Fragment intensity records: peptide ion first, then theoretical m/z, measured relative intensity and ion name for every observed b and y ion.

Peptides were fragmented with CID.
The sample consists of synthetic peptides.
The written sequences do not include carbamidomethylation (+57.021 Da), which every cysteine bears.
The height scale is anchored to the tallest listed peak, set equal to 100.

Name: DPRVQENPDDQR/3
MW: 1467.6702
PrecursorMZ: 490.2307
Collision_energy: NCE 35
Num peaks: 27
175.12 2 y(1)
185.10 3 b(3)^2
213.09 2 b(2)
298.66 9 b(5)^2
303.18 28 y(2)
315.65 91 y(5)^2
363.18 13 b(6)^2
369.19 3 b(3)
372.67 15 y(6)^2
418.20 10 y(3)
420.20 96 b(7)^2
437.19 8 y(7)^2
468.26 26 b(4)
501.22 3 y(8)^2
526.24 9 b(9)^2
533.23 13 y(4)
550.75 3 y(9)^2
583.76 19 b(10)^2
596.32 13 b(5)
628.80 4 y(10)^2
630.28 100 y(5)
647.79 4 b(11)^2
677.33 4 y(11)^2
725.36 11 b(6)
744.33 7 y(6)
839.40 25 b(7)
873.37 4 y(7)

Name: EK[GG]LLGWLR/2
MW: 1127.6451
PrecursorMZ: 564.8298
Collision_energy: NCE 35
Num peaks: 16
175.12 8 y(1)
288.20 39 y(2)
299.68 1 b(4)^2
372.19 10 b(2)
379.24 1 y(6)^2
474.28 18 y(3)
477.77 2 b(7)^2
485.27 12 b(3)
500.31 8 y(7)^2
531.30 100 y(4)
598.36 7 b(4)
644.39 52 y(5)
655.38 6 b(5)
757.47 49 y(6)
841.46 7 b(6)
954.54 5 b(7)

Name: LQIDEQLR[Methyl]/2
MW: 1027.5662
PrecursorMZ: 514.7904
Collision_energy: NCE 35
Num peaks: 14
189.13 3 y(1)
242.15 42 b(2)
302.22 3 y(2)
355.23 10 b(3)
394.22 1 y(6)^2
430.28 4 y(3)
458.25 6 y(7)^2
470.26 3 b(4)
559.32 6 y(4)
599.30 2 b(5)
674.35 33 y(5)
727.36 1 b(6)
787.43 100 y(6)
840.45 3 b(7)

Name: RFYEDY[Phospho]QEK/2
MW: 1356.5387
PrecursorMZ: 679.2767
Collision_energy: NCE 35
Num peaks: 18
276.16 7 y(2)
304.18 11 b(2)
324.13 2 y(4)^2
404.21 2 y(3)
467.24 16 b(3)
477.67 4 b(6)^2
596.28 27 b(4)
601.23 1 y(8)^2
606.22 2 b(8)^2
647.24 76 y(4)
711.31 100 b(5)
762.27 15 y(5)
891.31 3 y(6)
954.34 20 b(6)
1054.38 24 y(7)
1082.40 29 b(7)
1201.44 7 y(8)
1211.44 47 b(8)

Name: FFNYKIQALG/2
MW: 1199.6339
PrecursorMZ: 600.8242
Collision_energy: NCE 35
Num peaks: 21
189.12 2 y(2)
260.16 3 y(3)
295.14 8 b(2)
388.22 3 y(4)
407.22 1 b(6)^2
409.19 5 b(3)
453.76 3 y(8)^2
471.25 5 b(7)^2
501.30 6 y(5)
506.77 30 b(8)^2
527.29 8 y(9)^2
563.31 100 b(9)^2
572.25 18 b(4)
629.40 6 y(6)
700.35 5 b(5)
792.46 7 y(7)
813.43 7 b(6)
906.50 28 y(8)
941.49 13 b(7)
1012.53 18 b(8)
1053.57 1 y(9)

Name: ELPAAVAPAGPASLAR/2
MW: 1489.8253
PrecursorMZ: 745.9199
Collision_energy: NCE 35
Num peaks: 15
411.22 1 b(4)
482.26 8 b(5)
581.33 25 b(6)
614.36 3 y(6)
624.86 77 y(14)^2
652.37 47 b(7)
671.38 6 y(7)
820.46 3 b(9)
839.47 100 y(9)
877.48 2 b(10)
910.51 65 y(10)
1009.58 20 y(11)
1080.62 5 y(12)
1248.71 2 y(14)
1316.72 1 b(15)

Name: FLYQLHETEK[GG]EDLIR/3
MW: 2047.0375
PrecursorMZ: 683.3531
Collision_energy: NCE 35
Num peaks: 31
261.16 10 b(2)
288.20 2 y(2)
401.29 6 y(3)
424.22 3 b(3)
444.25 6 y(6)^2
508.77 3 y(7)^2
516.31 12 y(4)
552.28 4 b(4)
559.30 6 y(8)^2
581.28 11 b(9)^2
623.82 3 y(9)^2
645.36 38 y(5)
665.37 20 b(5)
692.35 10 y(10)^2
702.35 5 b(10)^2
748.89 12 y(11)^2
766.87 7 b(11)^2
802.42 4 b(6)
812.92 16 y(12)^2
824.39 6 b(12)^2
880.93 6 b(13)^2
887.49 8 y(6)
894.45 100 y(13)^2
931.47 3 b(7)
937.47 9 b(14)^2
950.99 7 y(14)^2
1016.54 3 y(7)
1032.51 2 b(8)
1117.58 3 y(8)
1161.56 5 b(9)
1246.63 2 y(9)